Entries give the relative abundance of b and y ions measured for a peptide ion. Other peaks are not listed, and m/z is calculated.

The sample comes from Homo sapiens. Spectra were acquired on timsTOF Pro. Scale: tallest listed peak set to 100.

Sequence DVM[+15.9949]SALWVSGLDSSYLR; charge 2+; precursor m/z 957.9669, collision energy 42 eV
288.203|65.5 [y2]
362.138|56.5 [b3]
449.170|33.8 [b4]
451.266|40.7 [y3]
520.207|51.7 [b5]
625.330|51.7 [y5]
633.291|100.0 [b6]
740.357|41.4 [y6]
819.371|24.8 [b7]
853.441|17.2 [y7]
910.463|29.0 [y8]
918.439|22.1 [b8]
997.495|50.3 [y9]
1005.471|7.6 [b9]
1096.563|24.8 [y10]
1175.577|6.9 [b11]
1282.643|35.9 [y11]
1395.727|7.6 [y12]
1464.667|30.3 [b14]

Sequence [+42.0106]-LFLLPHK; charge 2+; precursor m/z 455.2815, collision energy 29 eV
284.172|60.6 [y2]
303.170|62.0 [b2]
381.224|100.0 [y3]
416.254|18.7 [b3]
494.309|61.6 [y4]
529.338|7.2 [b4]
607.393|93.8 [y5]
626.391|17.7 [b5]
754.461|41.3 [y6]

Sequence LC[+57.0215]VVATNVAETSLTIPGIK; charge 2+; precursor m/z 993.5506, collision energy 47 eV
260.197|10.8 [y2]
274.122|40.3 [b2]
373.190|26.9 [b3]
414.271|100.0 [y4]
472.259|20.0 [b4]
527.355|15.7 [y5]
543.296|14.1 [b5]
628.403|22.9 [y6]
644.344|42.0 [b6]
741.487|9.2 [y7]
758.387|22.3 [b7]
828.519|17.7 [y8]
857.455|24.6 [b8]
929.567|10.5 [y9]
1057.535|7.9 [b10]
1058.609|10.8 [y10]
1129.646|20.0 [y11]
1228.715|24.9 [y12]
1342.758|29.8 [y13]
1443.805|22.9 [y14]
1514.842|16.4 [y15]
1613.911|6.6 [y16]

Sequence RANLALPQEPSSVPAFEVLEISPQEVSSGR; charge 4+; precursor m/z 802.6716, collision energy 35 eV
406.204|33.7 [y4]
473.733|61.4 [y9(2+)]
526.310|28.3 [b5]
530.275|49.4 [y10(2+)]
594.796|50.0 [y11(2+)]
634.315|36.7 [y6]
639.394|56.0 [b6]
700.873|31.9 [y13(2+)]
765.394|39.8 [y14(2+)]
904.471|15.7 [b17(2+)]
946.459|47.0 [y9]
972.507|31.3 [y18(2+)]
1010.547|100.0 [b19(2+)]
1059.539|6.0 [y20(2+)]
1059.543|30.1 [y10]
1075.068|45.8 [b20(2+)]
1131.610|14.5 [b21(2+)]
1188.585|20.5 [y11]
1287.682|15.7 [b24(2+)]
1301.670|31.3 [y12]

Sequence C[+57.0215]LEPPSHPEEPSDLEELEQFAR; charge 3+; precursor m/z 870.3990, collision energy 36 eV
274.122|38.3 [b2]
393.224|26.9 [y3]
403.165|100.0 [b3]
446.730|16.6 [y7(2+)]
500.217|21.7 [b4]
511.251|35.9 [y8(2+)]
521.283|19.3 [y4]
567.793|13.8 [y9(2+)]
588.753|15.9 [b10(2+)]
650.326|30.0 [y5]
717.349|25.2 [y12(2+)]
738.309|37.6 [b13(2+)]
763.410|48.6 [y6]
794.851|25.9 [b14(2+)]
821.361|23.4 [b7]
859.372|16.9 [b15(2+)]
892.452|23.1 [y7]
894.918|21.7 [y15(2+)]
923.894|16.6 [b16(2+)]
963.447|22.8 [y16(2+)]
980.436|15.5 [b17(2+)]
1021.495|49.3 [y8]
1044.957|26.2 [b18(2+)]
1047.456|7.6 [b9]
1055.490|16.9 [y18(2+)]
1104.016|56.9 [y19(2+)]
1134.579|7.9 [y9]
1168.537|24.5 [y20(2+)]
1176.499|21.7 [b10]
1182.521|7.2 [b20(2+)]
1249.606|9.3 [y10]
1475.611|19.0 [b13]

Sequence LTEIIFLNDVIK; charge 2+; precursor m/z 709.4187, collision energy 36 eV
215.139|48.4 [b2]
260.197|42.8 [y2]
344.182|75.8 [b3]
359.265|8.1 [y3]
457.266|47.2 [b4]
474.292|46.0 [y4]
570.350|23.6 [b5]
588.335|68.9 [y5]
701.419|100.0 [y6]
717.418|6.2 [b6]
830.502|6.2 [b7]
848.488|75.1 [y7]
961.572|39.7 [y8]
1074.656|14.3 [y9]
1203.698|28.6 [y10]
1304.746|24.8 [y11]

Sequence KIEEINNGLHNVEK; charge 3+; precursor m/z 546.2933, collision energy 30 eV
242.186|64.0 [b2]
276.155|79.0 [y2]
371.229|43.8 [b3]
375.224|73.7 [y3]
398.719|100.0 [y7(2+)]
449.735|95.6 [b8(2+)]
489.267|64.0 [y4]
500.271|36.0 [b4]
569.304|59.7 [y10(2+)]
613.356|20.2 [b5]
626.326|57.0 [y5]
631.828|50.0 [b11(2+)]
698.347|63.1 [y12(2+)]
727.398|25.4 [b6]
739.410|40.4 [y6]
754.889|62.3 [y13(2+)]
796.431|35.1 [y7]
841.441|9.6 [b7]
898.463|30.7 [b8]
910.474|35.1 [y8]
1011.547|31.6 [b9]
1024.517|39.5 [y9]
1395.686|36.8 [y12]

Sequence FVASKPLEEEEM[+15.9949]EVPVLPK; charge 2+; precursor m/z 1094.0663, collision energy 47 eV
244.166|63.8 [y2]
247.144|67.6 [b2]
318.181|54.3 [b3]
357.250|31.4 [y3]
405.213|53.3 [b4]
533.308|100.0 [b5]
553.371|40.0 [y5]
630.361|21.9 [b6]
652.439|45.7 [y6]
743.445|50.5 [b7]
781.482|25.7 [y7]
872.488|22.9 [b8]
1130.573|38.1 [b10]
1557.772|20.9 [y13]

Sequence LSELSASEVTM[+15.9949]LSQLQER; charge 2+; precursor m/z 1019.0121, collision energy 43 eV
330.166|66.4 [b3]
432.220|48.3 [y3]
443.250|62.9 [b4]
530.282|12.9 [b5]
545.304|40.5 [y4]
601.319|13.8 [b6]
673.363|30.2 [y5]
688.351|34.5 [b7]
760.395|36.2 [y6]
817.394|73.3 [b8]
873.479|31.0 [y7]
916.462|29.3 [b9]
1017.510|25.0 [b10]
1020.514|100.0 [y8]
1121.562|36.2 [y9]
1164.545|43.1 [b11]
1277.629|17.2 [b12]
1349.673|31.0 [y11]
1594.774|8.6 [y14]

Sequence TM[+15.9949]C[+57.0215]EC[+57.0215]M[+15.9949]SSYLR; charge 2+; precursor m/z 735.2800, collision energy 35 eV
249.090|68.9 [b2]
288.203|12.2 [y2]
409.121|27.0 [b3]
451.266|18.0 [y3]
538.164|41.0 [b4]
538.298|42.8 [y4]
625.330|100.0 [y5]
698.194|9.5 [b5]
772.366|21.2 [y6]
845.230|24.8 [b6]
932.396|29.3 [y7]
1019.294|22.5 [b8]
1061.439|10.8 [y8]
1182.357|5.0 [b9]
1221.470|48.7 [y9]

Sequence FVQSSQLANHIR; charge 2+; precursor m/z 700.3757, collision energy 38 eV
288.203|14.2 [y2]
375.203|37.2 [b3]
425.262|31.8 [y3]
539.305|37.8 [y4]
610.342|100.0 [y5]
677.325|16.2 [b6]
723.426|52.7 [y6]
790.409|30.4 [b7]
851.485|48.0 [y7]
938.517|35.8 [y8]
1025.549|45.3 [y9]
1112.548|41.9 [b10]
1153.607|24.3 [y10]
1252.676|14.9 [y11]

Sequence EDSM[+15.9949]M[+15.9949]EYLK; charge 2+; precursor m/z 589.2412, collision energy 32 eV
245.077|75.8 [b2]
260.197|40.3 [y2]
423.260|53.2 [y3]
552.303|100.0 [y4]
626.180|44.4 [b5]
699.338|66.1 [y5]
755.222|29.0 [b6]
846.374|37.1 [y6]
918.286|29.8 [b7]
933.406|8.9 [y7]
1048.433|58.9 [y8]

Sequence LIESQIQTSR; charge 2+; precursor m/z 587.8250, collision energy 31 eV
227.175|9.3 [b2]
356.218|8.3 [b3]
363.199|17.5 [y3]
443.250|6.6 [b4]
491.257|66.9 [y4]
571.309|19.9 [b5]
604.341|42.4 [y5]
684.393|4.3 [b6]
732.400|29.0 [y6]
812.451|1.7 [b7]
819.432|61.3 [y7]
948.474|100.0 [y8]
1061.559|9.3 [y9]

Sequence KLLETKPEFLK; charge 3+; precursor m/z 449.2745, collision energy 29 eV
242.186|64.7 [b2]
260.197|60.9 [y2]
317.184|100.0 [y5(2+)]
355.270|43.8 [b3]
407.265|65.7 [y3]
431.755|75.2 [y7(2+)]
470.279|45.7 [b8(2+)]
536.308|64.7 [y4]
552.819|55.2 [y9(2+)]
585.361|66.7 [b5]
633.361|100.0 [y5]
761.456|78.1 [y6]
862.503|49.5 [y7]
991.546|36.2 [y8]
1104.630|10.5 [y9]